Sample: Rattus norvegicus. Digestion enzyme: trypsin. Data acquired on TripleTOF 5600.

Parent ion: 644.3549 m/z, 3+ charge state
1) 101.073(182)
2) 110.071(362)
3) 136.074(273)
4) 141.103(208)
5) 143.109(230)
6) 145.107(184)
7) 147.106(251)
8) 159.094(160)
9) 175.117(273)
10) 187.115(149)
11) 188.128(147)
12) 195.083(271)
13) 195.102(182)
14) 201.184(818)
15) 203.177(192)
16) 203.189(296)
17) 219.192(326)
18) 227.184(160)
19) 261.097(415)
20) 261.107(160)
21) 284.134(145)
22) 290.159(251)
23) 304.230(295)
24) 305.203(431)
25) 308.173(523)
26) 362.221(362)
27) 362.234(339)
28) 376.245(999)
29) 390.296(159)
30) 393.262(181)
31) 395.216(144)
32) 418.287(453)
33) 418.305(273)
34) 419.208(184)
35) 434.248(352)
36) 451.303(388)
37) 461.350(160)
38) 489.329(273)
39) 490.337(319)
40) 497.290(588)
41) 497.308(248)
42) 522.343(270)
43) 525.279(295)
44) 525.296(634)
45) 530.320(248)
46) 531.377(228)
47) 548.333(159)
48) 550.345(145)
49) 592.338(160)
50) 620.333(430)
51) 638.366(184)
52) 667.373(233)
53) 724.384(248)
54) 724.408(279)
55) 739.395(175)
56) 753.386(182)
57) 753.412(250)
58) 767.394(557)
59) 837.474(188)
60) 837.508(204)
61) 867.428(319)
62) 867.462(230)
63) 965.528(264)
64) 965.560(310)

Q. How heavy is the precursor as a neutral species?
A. 1930.043 Da. Working: subtract the proton mass 1.00728 from the m/z, then multiply by 3.

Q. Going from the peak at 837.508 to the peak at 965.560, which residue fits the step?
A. Observed difference: 128.052. Matching residue: glutamine (Q). Residue mass: 128.059.

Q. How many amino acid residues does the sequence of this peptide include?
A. It has 14 residues.

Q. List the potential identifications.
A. [+304.2054]-GYLDNVQLGHILER
Confidence in the match: secure

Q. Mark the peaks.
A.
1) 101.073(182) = none
2) 110.071(362) = imm. H
3) 136.074(273) = imm. Y
4) 141.103(208) = none
5) 143.109(230) = none
6) 145.107(184) = none
7) 147.106(251) = none
8) 159.094(160) = none
9) 175.117(273) = y1
10) 187.115(149) = none
11) 188.128(147) = none
12) 195.083(271) = none
13) 195.102(182) = none
14) 201.184(818) = none
15) 203.177(192) = none
16) 203.189(296) = none
17) 219.192(326) = none
18) 227.184(160) = none
19) 261.097(415) = none
20) 261.107(160) = none
21) 284.134(145) = none
22) 290.159(251) = none
23) 304.230(295) = none
24) 305.203(431) = none
25) 308.173(523) = int(LGH)
26) 362.221(362) = none
27) 362.234(339) = b1
28) 376.245(999) = none
29) 390.296(159) = none
30) 393.262(181) = none
31) 395.216(144) = none
32) 418.287(453) = none
33) 418.305(273) = none
34) 419.208(184) = none
35) 434.248(352) = none
36) 451.303(388) = none
37) 461.350(160) = none
38) 489.329(273) = none
39) 490.337(319) = none
40) 497.290(588) = none
41) 497.308(248) = a2
42) 522.343(270) = none
43) 525.279(295) = none
44) 525.296(634) = b2
45) 530.320(248) = y4
46) 531.377(228) = none
47) 548.333(159) = none
48) 550.345(145) = none
49) 592.338(160) = none
50) 620.333(430) = none
51) 638.366(184) = parent-H2O+++
52) 667.373(233) = none
53) 724.384(248) = none
54) 724.408(279) = y6
55) 739.395(175) = none
56) 753.386(182) = none
57) 753.412(250) = b4
58) 767.394(557) = none
59) 837.474(188) = none
60) 837.508(204) = y7
61) 867.428(319) = none
62) 867.462(230) = b5
63) 965.528(264) = none
64) 965.560(310) = y8

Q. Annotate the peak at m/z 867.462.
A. m/z 867.462 is labelled b5, which refers to the first 5 residues (GYLDN), charge 1+.

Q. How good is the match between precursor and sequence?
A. The error is -7.8 ppm relative to the theoretical m/z of 644.3599.

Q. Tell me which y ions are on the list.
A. y1, y4, y6, y7 and y8.

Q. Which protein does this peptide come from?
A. ATP-binding cassette sub-family D member 3 (Abcd3, P16970), residues 544 to 557.